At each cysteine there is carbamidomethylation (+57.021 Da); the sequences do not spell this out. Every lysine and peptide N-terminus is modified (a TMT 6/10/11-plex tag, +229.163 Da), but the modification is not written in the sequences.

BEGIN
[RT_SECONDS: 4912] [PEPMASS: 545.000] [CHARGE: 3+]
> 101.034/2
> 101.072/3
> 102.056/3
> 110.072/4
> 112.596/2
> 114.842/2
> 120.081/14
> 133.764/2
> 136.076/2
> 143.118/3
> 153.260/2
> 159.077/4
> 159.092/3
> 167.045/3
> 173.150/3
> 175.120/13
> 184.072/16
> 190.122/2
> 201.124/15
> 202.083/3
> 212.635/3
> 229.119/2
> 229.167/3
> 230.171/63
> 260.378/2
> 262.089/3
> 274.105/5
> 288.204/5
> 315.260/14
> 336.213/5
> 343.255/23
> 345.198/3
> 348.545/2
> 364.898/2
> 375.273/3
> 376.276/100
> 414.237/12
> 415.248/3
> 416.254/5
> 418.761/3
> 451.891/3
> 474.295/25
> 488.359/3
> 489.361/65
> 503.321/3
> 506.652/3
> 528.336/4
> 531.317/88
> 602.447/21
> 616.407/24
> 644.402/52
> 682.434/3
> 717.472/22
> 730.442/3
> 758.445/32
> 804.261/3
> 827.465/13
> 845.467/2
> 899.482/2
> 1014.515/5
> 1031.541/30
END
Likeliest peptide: LMGLNSADLLK (99%)
Calculated mass: 1631.9686 Da; Explained intensity: 82%; Neutral mass: 1631.978 Da; Cleavage: one end was not made by the enzyme; Residues the ladder does not order: S6-A7
Matched peaks: 159.077 = internal-SA, 184.072 = internal-NS-H2O, 201.124 = internal-DL-CO, 202.083 = internal-NS, 229.119 = internal-DL, 230.171 = whole tag, 274.105 = internal-SAD, 315.260 = a1+, 343.255 = b1+, 376.276 = y1+, 474.295 = b2+, 489.361 = y2+, 503.321 = a3+, 531.317 = b3+, 602.447 = y3+, 616.407 = a4+, 644.402 = b4+, 717.472 = y4+, 758.445 = b5+, 827.465 = b6-H2O+, 899.482 = b7-NH3+, 1014.515 = b8-NH3+, 1031.541 = b8+

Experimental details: The sample analysed here came from Mus musculus. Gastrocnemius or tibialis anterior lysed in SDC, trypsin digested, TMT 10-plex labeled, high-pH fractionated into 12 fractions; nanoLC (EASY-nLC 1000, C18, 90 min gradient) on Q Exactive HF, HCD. Experimental condition: material: skeletal muscle. Protease for the digest: trypsin. The spectra were recorded on Q Exactive HF.